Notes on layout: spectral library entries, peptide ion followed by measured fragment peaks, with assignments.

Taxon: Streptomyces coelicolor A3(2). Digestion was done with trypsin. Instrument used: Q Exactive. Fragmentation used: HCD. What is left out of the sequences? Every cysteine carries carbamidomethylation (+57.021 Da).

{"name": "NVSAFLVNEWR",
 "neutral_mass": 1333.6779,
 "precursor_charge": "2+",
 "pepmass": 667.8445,
 "x": [102.055,110.071,112.086,120.080,127.086,129.101,136.075,141.101,143.117,158.091,166.060,167.080,169.096,175.118,178.132,186.123,201.121,212.101,213.085,214.117,216.111,223.154,234.122,245.090,251.148,255.144,262.117,272.169,283.137,361.194,364.230,457.247,554.298,604.282,641.331,703.348,816.431,963.498,1034.508,1121.558],
 "ab": [13,58,12,53,23,55,37,30,23,14,14,24,31,60,13,100,11,14,42,26,14,41,31,37,98,34,39,37,14,33,27,26,62,11,28,27,26,13,18,70],
 "ann": ["immonium E","","immonium R-NH3","immonium F","","","","","","y_1-NH3+","","","","y_1+","","a_2+","","","","b_2+","","","","","","","","","b_3-H2O+","y_2+","","","","y_4+","","y_5+","y_6+","y_7+","","y_9+"]}
Chance of being right: 99%

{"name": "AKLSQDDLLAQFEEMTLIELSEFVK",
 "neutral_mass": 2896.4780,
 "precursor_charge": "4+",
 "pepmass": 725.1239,
 "x": [101.071,102.055,120.080,129.101,130.086,147.112,197.127,199.070,199.179,200.102,200.137,215.083,215.137,217.080,219.147,231.112,241.080,243.132,246.179,249.122,249.183,259.086,277.116,312.153,326.115,364.147,393.247,406.157,455.157,522.290,609.320,722.402,758.364,833.433,851.445,871.444,964.527,984.526,1055.564,1183.625],
 "ab": [15,25,100,66,22,38,13,14,15,23,18,14,33,38,13,20,13,27,24,24,32,15,44,20,15,40,31,22,14,19,62,64,31,18,79,46,43,37,19,14],
 "ann": ["immonium Q","immonium E","immonium F","y_1-H2O+","y_1-NH3+","y_1+","y_3++","internal SE-H2O","","internal AQ","b_2+","","internal TL","internal SE","","","","internal IE","y_2+","internal FE-CO","","","internal FE","","","internal SEF","y_3+","internal FEE","","y_4+","y_5+","y_6+","b_7+","y_7-H2O+","y_7+","b_8+","y_8+","b_9+","b_10+","b_11+"]}
Chance of being right: 99%

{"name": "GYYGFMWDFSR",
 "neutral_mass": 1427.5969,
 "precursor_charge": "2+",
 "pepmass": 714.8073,
 "x": [112.087,119.048,120.080,129.102,136.064,136.075,158.091,159.091,175.117,193.096,199.179,200.138,205.095,221.090,226.117,227.174,262.149,295.141,302.109,323.137,341.215,368.158,409.216,524.242,623.816,710.319,718.421,779.890,836.433,841.361,842.353,892.965,893.479,903.456,949.521,988.424,1006.536,1007.039,1045.447,1208.503],
 "ab": [3,8,26,17,3,100,8,13,18,25,3,3,3,8,3,3,3,4,3,3,3,3,20,10,3,22,3,4,10,16,4,3,4,4,7,9,4,11,22,4],
 "ann": ["immonium R-NH3","","immonium F","","","immonium Y","y_1-NH3+","immonium W","y_1+","a_2+","","","internal GF","b_2+","","","y_2+","","internal WD","","","internal YGF","y_3+","y_4+","","y_5+","","","","y_6+","","","","","","y_7+","","","y_8+","y_9+"]}
Chance of being right: 90%